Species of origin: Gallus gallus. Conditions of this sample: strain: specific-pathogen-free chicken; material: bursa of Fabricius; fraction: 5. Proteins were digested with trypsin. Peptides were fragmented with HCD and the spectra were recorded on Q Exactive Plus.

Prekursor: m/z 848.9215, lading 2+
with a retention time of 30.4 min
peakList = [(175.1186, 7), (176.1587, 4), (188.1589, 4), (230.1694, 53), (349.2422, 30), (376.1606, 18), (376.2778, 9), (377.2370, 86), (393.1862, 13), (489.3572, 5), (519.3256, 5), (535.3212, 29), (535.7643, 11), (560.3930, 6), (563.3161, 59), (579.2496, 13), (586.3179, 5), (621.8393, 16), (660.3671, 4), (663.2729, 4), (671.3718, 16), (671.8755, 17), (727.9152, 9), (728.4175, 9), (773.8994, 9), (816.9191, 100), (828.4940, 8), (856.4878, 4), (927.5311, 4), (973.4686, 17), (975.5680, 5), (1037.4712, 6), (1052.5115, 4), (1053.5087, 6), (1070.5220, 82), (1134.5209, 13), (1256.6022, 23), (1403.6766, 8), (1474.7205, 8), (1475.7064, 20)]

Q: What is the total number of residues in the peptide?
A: The peptide has 11 residues.

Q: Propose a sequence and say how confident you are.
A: [TMT6plex]-FWPPVATM[Oxidation]EW[Dioxidation]R (high)

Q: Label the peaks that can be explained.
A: 175.1186 [y1], 230.1694 [cleaved tag], 349.2422 [a1], 376.1606 [y2-17], 377.2370 [b1], 393.1862 [y2], 535.3212 [a2], 563.3161 [b2], 660.3671 [b3], 816.9191 [prec-64^2], 828.4940 [a5], 856.4878 [b5], 927.5311 [b6], 973.4686 [y8-64], 1037.4712 [y8], 1070.5220 [y9-64], 1134.5209 [y9], 1256.6022 [y10-64]

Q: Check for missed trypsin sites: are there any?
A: None were missed.

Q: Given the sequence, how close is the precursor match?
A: Referenced to the computed m/z of 848.9214, the error is +0.1 ppm.

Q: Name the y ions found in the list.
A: y1, y2, y8 and y9.